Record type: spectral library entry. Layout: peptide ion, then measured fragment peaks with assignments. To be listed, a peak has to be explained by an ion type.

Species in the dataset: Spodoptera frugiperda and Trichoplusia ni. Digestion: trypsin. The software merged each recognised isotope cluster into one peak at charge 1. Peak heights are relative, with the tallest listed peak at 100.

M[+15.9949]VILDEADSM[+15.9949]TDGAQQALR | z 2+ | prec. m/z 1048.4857
1785.864 (5) "y_17-CH4SO"
1736.775 (11) "y_16"
1672.772 (22) "y_16-CH4SO"
1623.695 (13) "y_15"
1559.691 (25) "y_15-CH4SO"
1508.661 (7) "y_14"
1444.667 (15) "y_14-CH4SO"
1379.620 (14) "y_13"
1315.624 (22) "y_13-CH4SO"
1308.582 (14) "y_12"
1244.584 (25) "y_12-CH4SO"
1193.558 (16) "y_11"
1129.561 (31) "y_11-CH4SO"
1106.527 (7) "y_10"
1042.526 (8) "y_10-CH4SO"
959.492 (21) "y_9"
858.442 (16) "y_8"
743.416 (66) "y_7"
686.394 (5) "y_6"
615.359 (11) "y_5"
588.305 (5) "b_5"
487.298 (12) "y_4"
473.279 (6) "b_4"
360.195 (100) "b_3"
359.240 (13) "y_3"
332.200 (11) "a_3"
316.113 (5) "int DEA"
296.197 (18) "b_3-CH4SO"
288.203 (8) "y_2"
247.111 (75) "b_2"
245.077 (6) "int DE"
219.116 (72) "a_2"
183.113 (6) "b_2-CH4SO"
175.119 (23) "y_1"
Estimated probability: 99%